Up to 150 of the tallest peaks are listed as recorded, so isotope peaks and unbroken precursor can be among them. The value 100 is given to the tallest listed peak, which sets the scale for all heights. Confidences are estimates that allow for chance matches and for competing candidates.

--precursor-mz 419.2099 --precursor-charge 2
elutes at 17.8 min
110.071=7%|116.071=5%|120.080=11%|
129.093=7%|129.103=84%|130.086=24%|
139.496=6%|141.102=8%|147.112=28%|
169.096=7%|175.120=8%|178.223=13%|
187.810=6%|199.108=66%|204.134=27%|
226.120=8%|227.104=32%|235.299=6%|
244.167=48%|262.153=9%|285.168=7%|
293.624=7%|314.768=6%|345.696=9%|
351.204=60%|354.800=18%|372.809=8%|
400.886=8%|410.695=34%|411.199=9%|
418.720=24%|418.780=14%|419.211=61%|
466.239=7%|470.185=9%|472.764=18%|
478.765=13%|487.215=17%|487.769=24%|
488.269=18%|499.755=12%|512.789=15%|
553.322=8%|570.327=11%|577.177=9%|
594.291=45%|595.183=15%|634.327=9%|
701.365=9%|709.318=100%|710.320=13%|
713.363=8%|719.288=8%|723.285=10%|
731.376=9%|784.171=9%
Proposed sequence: KDGADFGK
Conf.: 0.99
Runners-up: none in contention
PTMs: none
Chemical formula: C36H56N10O13
Calculated monoisotopic mass: 836.4028 Da
Assignments:
- Imm-F, 120.08
- y1-H2O, 129.10
- y1-NH3, 130.09
- y1, 147.11
- y2, 204.13
- b2-H2O, 226.12
- b2-NH3, 227.10
- y3, 351.20
- precursor-NH3²⁺, 410.70
- precursor-NH3²⁺ iso1, 411.20
- precursor²⁺, 419.21
- y4, 466.24
- b5-NH3, 470.19
- b5, 487.22
- y6, 594.29
- y7, 709.32
- y7 iso1, 710.32

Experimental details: Proteolysis was carried out with trypsin. Setup: Orbitrap Fusion Lumos, HCD.